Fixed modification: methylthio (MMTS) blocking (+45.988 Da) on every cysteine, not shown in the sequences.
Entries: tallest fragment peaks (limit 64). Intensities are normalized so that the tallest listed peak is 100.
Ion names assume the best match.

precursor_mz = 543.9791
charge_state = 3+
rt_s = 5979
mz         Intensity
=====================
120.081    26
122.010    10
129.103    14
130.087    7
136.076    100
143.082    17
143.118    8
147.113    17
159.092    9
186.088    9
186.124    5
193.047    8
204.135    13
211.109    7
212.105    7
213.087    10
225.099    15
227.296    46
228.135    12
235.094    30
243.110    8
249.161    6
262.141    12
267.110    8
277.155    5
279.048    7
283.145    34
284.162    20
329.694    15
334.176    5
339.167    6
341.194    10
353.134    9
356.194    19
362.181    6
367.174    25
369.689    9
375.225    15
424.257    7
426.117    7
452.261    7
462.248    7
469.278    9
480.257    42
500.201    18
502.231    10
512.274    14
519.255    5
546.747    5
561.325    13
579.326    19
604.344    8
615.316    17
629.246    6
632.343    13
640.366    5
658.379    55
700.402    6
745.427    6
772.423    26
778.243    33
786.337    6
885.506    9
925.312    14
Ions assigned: 147.113 -> y1 +K; 262.141 -> y2 +D; 375.225 -> y3 +L; 561.325 -> y5 +SV; 658.379 -> y6 +P; 329.694 -> y6++; 772.423 -> y7 +N; 885.506 -> y8 +L; 228.135 -> b2 +IN; 356.194 -> b4 +AG; 469.278 -> b5 +I; 632.343 -> b6 +Y; 745.427 -> b7 +L; 129.103 -> y1-H2O; 130.087 -> y1-NH3; 640.366 -> y6-H2O; 211.109 -> b2-NH3; 339.167 -> b4-NH3; 615.316 -> b6-NH3; 604.344 -> a6; 243.110 -> int. NAG; 284.162 -> int. PSV; 334.176 -> int. GIY; 512.274 -> int. PSVLD; 136.076 -> imm(Y)
First choice: INAGIYLLNPSVLDK 0.99
PTMs: none
Chemical formula: C75H124N18O22
Monoisotopic mass: 1628.9138 Da
Explained intensity: 45%
Measured neutral mass: 1628.915 Da

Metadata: The sample was sourced from Arabidopsis thaliana. Seedlings in ½ MS or nitrogen-free ½ MS overnight, 50 µM biotin 1 h; streptavidin pull-down, on-bead trypsin digestion; nanoLC C18 120 min gradient, Orbitrap Exploris 480 DDA with FAIMS (CV −45/−60/−75 V). Sample conditions: strain: Col-0; material: seedlings, 7-day-old; extract: streptavidin pull-down of biotinylated proteins, on-bead trypsin digest. Proteins were proteolysed with trypsin. Data were collected with HCD fragmentation on Orbitrap Exploris 480.